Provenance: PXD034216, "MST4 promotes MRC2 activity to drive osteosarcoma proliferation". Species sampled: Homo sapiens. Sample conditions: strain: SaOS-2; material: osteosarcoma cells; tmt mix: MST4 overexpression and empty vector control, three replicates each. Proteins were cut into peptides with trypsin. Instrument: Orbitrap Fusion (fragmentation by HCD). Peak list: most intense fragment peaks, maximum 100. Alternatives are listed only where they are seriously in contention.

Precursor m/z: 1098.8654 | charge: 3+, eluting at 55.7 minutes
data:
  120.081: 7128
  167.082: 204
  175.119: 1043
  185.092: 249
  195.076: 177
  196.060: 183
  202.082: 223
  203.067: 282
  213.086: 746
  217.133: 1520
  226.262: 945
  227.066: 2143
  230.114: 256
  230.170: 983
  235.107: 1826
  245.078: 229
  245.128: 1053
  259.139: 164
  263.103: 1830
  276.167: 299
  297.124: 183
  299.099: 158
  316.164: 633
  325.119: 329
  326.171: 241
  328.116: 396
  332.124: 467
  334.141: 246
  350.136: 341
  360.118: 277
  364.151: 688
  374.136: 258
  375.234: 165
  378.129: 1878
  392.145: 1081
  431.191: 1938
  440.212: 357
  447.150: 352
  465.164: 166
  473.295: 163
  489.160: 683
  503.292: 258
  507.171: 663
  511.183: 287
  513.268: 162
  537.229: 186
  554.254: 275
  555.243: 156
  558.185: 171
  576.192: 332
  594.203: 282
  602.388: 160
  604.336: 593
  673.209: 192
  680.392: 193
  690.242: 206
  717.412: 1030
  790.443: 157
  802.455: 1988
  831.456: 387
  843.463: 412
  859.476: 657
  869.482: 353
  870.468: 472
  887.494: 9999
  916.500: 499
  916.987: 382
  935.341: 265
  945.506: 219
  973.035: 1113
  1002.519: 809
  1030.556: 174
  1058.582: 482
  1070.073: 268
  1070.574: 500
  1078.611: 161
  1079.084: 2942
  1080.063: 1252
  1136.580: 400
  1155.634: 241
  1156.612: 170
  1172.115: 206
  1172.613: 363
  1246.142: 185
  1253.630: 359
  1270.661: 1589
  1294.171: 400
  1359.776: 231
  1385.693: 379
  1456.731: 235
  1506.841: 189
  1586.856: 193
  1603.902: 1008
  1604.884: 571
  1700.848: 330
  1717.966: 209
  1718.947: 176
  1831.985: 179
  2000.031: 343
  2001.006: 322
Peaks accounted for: 120.08 -> imm. F | 167.08 -> PS-H2O internal | 175.12 -> y1 | 185.09 -> PS internal | 202.08 -> SN internal | 203.07 -> DS internal | 213.09 -> DP internal | 217.13 -> PF-CO internal | 227.07 -> b2-H2O | 230.11 -> TQ internal | 230.17 -> intact tag | 235.11 -> DF-CO internal | 245.08 -> b2 | 245.13 -> PF internal | 259.14 -> y2-NH3 | 263.10 -> DF internal | 276.17 -> y2 | 316.16 -> PFA internal | 326.17 -> PDL internal | 328.12 -> DPD internal | 332.12 -> FDS-H2O internal | 334.14 -> FAD internal | 350.14 -> FDS internal | 364.15 -> a3 | 374.14 -> b3-H2O | 375.23 -> y3 | 378.13 -> DFD internal | 392.15 -> b3 | 431.19 -> PFAD internal | 440.21 -> PDLN internal | 465.16 -> DFDS internal | 473.30 -> K(+229.16)D internal | 489.16 -> b4-H2O | 503.29 -> y4 | 507.17 -> b4 | 513.27 -> PSVTQ internal | 554.25 -> PDLNN internal | 576.19 -> b5-H2O | 594.20 -> b5 | 602.39 -> PFK(+229.16) internal | 604.34 -> y5 | 680.39 -> y10++ | 690.24 -> b6-H2O | 717.41 -> PFK(+229.16)D internal | 790.44 -> y7 | 802.46 -> y12++ | 859.48 -> y13++ | 869.48 -> y8-H2O | 870.47 -> y8-NH3 | 887.49 -> y8 | 916.50 -> y14++ | 935.34 -> b8-NH3 | 973.04 -> y15++ | 1002.52 -> y9 | 1030.56 -> y16++ | 1070.07 -> y17-H2O++ | 1070.57 -> y17-NH3++ | 1079.08 -> y17++ | 1136.58 -> y18++ | 1172.12 -> y19++ | 1172.61 -> y19++ 13C | 1294.17 -> y21++ | 1359.78 -> y10 | 1385.69 -> y23-H2O++ | 1506.84 -> y11 | 1586.86 -> y12-NH3 | 1603.90 -> y12 | 1831.99 -> y14
Peptide call: (+42.01)-SDFDSNPFADPDLNNPFK(+229.16)DPSVTQVTR 99%
Molecular formula: C142[13C]4H217N36[15N]O50
Explained intensity: 83%
Source protein: Secretory carrier-associated membrane protein 1 (SCAMP1, O15126)
Taxon: Homo sapiens
Neutral mass: 3293.574 Da